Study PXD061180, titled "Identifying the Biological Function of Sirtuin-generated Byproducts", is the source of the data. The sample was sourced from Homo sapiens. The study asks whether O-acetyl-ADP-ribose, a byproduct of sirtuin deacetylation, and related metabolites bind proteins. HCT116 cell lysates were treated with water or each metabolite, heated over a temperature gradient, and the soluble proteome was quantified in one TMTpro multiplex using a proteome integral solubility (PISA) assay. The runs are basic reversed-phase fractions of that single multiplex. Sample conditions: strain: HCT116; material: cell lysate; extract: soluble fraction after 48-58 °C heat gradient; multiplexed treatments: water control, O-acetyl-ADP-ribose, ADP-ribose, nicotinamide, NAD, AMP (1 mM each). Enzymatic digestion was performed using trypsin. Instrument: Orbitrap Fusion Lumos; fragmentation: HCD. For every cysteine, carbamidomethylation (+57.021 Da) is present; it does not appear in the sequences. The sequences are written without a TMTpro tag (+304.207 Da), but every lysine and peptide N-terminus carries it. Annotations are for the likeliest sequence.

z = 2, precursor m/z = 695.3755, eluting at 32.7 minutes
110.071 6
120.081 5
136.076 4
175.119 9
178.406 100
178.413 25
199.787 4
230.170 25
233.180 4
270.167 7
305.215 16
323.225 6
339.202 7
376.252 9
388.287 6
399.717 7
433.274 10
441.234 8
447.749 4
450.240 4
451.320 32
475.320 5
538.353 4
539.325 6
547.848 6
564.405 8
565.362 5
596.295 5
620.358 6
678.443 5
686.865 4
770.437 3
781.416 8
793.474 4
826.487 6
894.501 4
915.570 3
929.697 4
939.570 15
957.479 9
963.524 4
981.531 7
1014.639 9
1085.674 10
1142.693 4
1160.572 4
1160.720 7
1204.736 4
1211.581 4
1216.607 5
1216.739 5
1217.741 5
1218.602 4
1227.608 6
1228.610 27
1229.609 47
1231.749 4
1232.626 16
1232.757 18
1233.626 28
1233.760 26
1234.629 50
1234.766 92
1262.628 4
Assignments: 120.08: imm(F) | 175.12: y_1 | 305.22: intact tag | 433.27: b_1 | 686.87: precursor-NH3++ | 781.42: b_4 | 894.50: b_5 | 957.48: y_8 | 963.52: b_6-H2O | 981.53: b_6
Hits:
#1 QFSNISFSR [90%]
Modifications: only the fixed ones
Calculated mass: 1388.7373 Da
Intensity explained: 9%
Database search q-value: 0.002
Protein match: Trinucleotide repeat-containing gene 6A protein (TNRC6A, Q8NDV7)
Species: Homo sapiens
Residues whose order the peaks leave open: F2-N4, F7-S8